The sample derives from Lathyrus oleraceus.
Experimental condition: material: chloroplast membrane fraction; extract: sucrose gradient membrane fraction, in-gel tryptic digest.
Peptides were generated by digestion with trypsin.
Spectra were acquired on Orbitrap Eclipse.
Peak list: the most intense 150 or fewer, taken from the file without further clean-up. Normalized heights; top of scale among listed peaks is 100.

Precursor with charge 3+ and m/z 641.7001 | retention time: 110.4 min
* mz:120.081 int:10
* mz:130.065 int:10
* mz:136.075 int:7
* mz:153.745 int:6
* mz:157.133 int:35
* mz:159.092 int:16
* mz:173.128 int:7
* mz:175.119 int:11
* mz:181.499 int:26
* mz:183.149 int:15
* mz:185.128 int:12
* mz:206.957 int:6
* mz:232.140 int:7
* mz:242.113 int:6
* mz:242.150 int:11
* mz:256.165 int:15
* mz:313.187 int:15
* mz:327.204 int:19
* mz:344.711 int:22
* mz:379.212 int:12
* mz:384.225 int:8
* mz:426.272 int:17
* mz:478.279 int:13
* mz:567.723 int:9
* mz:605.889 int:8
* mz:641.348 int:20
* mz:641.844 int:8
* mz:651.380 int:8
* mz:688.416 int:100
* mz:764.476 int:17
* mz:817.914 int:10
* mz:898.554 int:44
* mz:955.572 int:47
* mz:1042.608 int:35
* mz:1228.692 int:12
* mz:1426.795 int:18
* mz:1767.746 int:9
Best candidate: AIAAVAPTWSGPLPIVFGR - confident, 99%
Mods: none
Theoretical neutral mass: 1922.0778 Da
Precursor error: +0.3 ppm
Matched intensity: 73%
Bond coverage: 14 of 18
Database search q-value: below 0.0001
Protein: AB hydrolase-1 domain-containing protein (KIW84_041668, A0A9D4X8V8)
Location: 190-208
Assignments:
  175.12 y1
  232.14 y2
  379.21 y3
  478.28 y4
  688.42 y6
  344.71 y6++
  898.55 y8
  955.57 y9
  1042.61 y10
  1228.69 y11
  1426.80 y13
  185.13 b2
  256.17 b3
  327.20 b4
  426.27 b5
  157.13 a2
  242.11 int SGP
  242.15 int AAV
  313.19 int AAVA
  120.08 Imm-F
  159.09 Imm-W